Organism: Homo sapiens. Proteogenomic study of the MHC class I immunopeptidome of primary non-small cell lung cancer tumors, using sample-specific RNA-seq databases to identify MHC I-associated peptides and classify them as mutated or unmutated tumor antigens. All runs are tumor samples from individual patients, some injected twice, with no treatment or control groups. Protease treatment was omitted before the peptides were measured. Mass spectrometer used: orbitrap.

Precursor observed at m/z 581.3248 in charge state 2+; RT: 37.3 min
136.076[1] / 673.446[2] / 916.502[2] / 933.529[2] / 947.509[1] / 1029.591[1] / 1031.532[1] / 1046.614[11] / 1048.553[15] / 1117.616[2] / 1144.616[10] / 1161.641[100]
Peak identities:
mz,ion
673.446,y5+
933.529,y7+
1046.614,y8+
916.502,y7-NH3+
1029.591,y8-NH3+
1161.641,precursor+
Proposed peptide: DLMEKRRTL (0.90)
Monoisotopic mass: 1160.6336 Da
Error: +1.3 ppm
Organism: Homo sapiens